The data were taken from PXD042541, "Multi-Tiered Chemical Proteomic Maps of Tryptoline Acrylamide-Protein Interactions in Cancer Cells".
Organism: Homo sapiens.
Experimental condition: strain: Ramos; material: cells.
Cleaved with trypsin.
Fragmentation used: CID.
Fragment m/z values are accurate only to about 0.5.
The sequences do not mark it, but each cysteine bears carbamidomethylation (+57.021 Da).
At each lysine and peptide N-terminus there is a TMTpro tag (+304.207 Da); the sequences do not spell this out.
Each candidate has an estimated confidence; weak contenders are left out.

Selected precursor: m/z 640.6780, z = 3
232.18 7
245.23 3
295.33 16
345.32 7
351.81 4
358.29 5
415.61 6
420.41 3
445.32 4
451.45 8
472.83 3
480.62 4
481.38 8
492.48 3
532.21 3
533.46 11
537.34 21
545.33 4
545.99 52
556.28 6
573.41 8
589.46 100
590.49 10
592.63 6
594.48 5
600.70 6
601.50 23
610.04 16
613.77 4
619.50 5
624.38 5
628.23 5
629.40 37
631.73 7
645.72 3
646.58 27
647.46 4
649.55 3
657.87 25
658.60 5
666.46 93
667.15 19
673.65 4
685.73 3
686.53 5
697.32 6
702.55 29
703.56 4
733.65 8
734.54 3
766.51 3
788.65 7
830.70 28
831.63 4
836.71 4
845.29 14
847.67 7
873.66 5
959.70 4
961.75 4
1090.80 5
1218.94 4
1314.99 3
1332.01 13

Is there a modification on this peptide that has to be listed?
Yes, specifically oxidation on M11.

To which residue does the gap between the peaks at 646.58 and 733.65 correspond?
Gap of 87.07 observed, consistent with residue mass 87.03 for serine (S).

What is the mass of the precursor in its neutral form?
With 1.00728 as the proton mass, (m/z − 1.00728) × 3 = 1919.012 Da.

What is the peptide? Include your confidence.
DLISNNEQLPM(+15.99)LGR
Estimated probability: 0.99

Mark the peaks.
y2 (232.18), y5^2 (295.33), y3 (345.32), y6^2 (351.81), b1 (420.41), y8^2 (480.62), b6^2 (481.38), y4 (492.48), b2 (533.46), b7^2 (545.99), y5 (589.46), y5 isotope (590.49), y10^2 (594.48), b8^2 (610.04), b3 (646.58), b3 isotope (647.46), b9^2 (666.46), y6 (702.55), y6 isotope (703.56), b4 (733.65), b4 isotope (734.54), b11^2 (788.65), y7 (830.70), y7 isotope (831.63), b12^2 (845.29), b5 (847.67), b13^2 (873.66), y8 (959.70), b6 (961.75), b7 (1090.80), b9 (1332.01)